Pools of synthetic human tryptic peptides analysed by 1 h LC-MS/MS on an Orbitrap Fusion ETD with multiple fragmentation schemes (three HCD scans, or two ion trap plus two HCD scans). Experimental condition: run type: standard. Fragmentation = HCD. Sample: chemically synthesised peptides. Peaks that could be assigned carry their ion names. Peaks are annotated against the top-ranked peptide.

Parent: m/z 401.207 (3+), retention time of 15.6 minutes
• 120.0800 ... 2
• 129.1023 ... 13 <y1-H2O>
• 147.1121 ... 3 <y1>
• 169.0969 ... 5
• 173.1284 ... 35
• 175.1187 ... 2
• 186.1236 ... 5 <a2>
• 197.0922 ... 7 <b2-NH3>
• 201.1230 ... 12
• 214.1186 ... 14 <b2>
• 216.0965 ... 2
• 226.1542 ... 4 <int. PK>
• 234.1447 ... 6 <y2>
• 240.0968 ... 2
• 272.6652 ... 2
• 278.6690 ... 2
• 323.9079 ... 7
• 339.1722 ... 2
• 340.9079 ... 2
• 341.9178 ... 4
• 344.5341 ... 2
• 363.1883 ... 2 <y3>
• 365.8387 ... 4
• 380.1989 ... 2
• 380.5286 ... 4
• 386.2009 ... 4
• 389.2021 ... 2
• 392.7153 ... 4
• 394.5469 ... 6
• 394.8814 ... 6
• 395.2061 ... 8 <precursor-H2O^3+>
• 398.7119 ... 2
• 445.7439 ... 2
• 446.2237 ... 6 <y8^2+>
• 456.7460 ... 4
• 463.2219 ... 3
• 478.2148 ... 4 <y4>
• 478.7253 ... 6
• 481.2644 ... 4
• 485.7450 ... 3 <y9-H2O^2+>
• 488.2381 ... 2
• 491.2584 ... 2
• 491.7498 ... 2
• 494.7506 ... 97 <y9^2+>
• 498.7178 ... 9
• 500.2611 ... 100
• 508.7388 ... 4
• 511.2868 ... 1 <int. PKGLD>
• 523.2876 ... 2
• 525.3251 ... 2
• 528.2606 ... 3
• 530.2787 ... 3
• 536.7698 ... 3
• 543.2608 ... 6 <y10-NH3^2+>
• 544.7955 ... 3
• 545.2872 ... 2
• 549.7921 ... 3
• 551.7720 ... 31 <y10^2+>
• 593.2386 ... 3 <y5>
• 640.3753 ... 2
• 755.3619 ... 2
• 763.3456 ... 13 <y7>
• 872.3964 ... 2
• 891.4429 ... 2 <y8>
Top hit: VNPKGLDDESK
Reliability: very strong
Molecular formula: C50H84N14O20; Monoisotopic mass: 1200.5986 Da; Explained intensity: 45%; Bonds covered: 9 of 10; Order not fixed by the main ion series: G5-L6